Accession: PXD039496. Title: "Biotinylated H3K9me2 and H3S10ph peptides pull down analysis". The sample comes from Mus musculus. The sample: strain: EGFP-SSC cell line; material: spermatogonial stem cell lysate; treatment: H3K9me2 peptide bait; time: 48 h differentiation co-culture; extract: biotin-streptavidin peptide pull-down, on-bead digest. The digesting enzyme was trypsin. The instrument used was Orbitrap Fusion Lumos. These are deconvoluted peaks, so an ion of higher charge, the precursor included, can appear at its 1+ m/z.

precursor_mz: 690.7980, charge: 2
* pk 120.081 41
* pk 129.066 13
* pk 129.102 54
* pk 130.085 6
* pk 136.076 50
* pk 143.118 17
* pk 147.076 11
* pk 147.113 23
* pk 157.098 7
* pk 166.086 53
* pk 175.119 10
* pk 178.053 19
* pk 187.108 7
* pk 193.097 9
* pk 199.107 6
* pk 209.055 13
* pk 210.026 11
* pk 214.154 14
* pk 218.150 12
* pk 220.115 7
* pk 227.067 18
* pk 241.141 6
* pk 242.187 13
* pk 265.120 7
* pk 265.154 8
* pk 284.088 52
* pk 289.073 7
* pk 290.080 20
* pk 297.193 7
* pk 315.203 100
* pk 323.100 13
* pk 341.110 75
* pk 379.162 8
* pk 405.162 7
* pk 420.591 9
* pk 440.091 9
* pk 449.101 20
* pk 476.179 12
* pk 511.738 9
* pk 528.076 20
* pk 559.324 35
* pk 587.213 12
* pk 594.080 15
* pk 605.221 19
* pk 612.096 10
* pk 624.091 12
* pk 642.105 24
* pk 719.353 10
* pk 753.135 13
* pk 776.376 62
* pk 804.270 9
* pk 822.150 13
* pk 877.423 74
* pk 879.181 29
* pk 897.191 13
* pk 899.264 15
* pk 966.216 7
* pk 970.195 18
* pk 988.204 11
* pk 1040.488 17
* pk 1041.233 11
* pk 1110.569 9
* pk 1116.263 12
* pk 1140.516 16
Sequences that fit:
#1 EN[Ammonia-loss]GGYTGC[Carbamidomethyl]PFPAK - medium
Peak identities: 315.20 is y3 | 341.11 is b4 | 877.42 is y8 | 776.38 is y7 | 129.10 is y1-H2O | 284.09 is b3 | 136.08 is imm. Y | 120.08 is imm. F | 559.32 is y5 | 147.11 is y1 | 605.22 is b6 | 227.07 is b2 | 1040.49 is y9 | 323.10 is b4-H2O | 209.06 is b2-H2O | 218.15 is y2 | 587.21 is b6-H2O | 719.35 is y6 | 511.74 is y9-H2O^2+ | 804.27 is b8-H2O | 379.16 is internal-GGYT | 405.16 is internal-C[Carbamidomethyl]PF | 297.19 is y3-H2O | 265.12 is internal-YT | 130.09 is y1-NH3